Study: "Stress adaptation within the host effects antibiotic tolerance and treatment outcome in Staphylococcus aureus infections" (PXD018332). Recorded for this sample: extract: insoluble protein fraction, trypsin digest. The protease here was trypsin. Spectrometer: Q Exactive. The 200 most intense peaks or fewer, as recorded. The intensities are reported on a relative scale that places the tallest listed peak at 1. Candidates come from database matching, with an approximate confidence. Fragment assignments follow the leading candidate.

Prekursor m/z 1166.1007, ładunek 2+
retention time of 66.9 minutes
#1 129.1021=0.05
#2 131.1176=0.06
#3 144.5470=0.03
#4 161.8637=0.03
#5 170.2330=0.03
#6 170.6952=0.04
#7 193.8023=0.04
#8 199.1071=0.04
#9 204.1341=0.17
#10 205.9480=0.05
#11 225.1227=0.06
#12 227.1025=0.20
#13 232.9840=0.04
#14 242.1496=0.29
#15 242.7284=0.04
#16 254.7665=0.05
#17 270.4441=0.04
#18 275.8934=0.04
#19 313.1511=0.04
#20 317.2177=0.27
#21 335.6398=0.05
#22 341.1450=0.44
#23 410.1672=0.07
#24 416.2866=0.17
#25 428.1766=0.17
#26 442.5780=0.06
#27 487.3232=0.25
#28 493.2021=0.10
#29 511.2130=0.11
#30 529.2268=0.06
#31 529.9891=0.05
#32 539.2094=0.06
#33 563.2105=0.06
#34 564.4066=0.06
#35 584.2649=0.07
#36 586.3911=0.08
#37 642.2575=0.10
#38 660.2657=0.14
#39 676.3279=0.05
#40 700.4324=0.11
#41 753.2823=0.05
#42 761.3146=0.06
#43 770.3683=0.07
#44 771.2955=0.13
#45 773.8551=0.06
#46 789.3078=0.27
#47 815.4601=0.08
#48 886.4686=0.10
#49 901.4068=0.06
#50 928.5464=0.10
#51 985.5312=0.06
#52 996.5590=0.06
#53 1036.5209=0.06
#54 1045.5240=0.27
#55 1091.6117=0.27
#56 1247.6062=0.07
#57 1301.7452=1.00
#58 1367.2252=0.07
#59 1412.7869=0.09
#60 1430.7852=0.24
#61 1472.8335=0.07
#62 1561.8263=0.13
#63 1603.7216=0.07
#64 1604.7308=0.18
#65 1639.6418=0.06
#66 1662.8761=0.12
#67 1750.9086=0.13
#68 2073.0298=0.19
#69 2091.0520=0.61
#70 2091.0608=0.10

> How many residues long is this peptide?
21 amino acid residues.

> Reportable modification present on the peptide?
No reportable modification.

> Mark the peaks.
y2 204.1341; y3 317.2177; y4 416.2866; y5 487.3232; y6 586.3911; y7 700.4324; y8 815.4601; y9 928.5464; y10 1091.6117; y12 1301.7452; y13 1430.7852; y14 1561.8263; y15 1662.8761; y19 2+ 1045.5240; b2 242.1496; b7 770.3683; b8 901.4068; y1-H2O 129.1021; y13-H2O 1412.7869; y19-NH3 2073.0298; y19-H2O 2+ 1036.5209; b2-NH3 225.1227; PE-CO internal 199.1071; PE internal 227.1025; PEN internal 341.1450; PENS internal 428.1766; PENST internal 529.2268; PENSTM internal 660.2657

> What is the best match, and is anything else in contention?
LQPENSTMEPIYLDNVAVIGK [very strong, 99%]

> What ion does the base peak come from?
m/z 1301.7452 corresponds to y12, i.e. the last 12 residues (PIYLDNVAVIGK), charge 1+.

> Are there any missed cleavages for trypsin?
None.

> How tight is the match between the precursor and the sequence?
theoretical_mz=1166.0987; error=+1.7 ppm.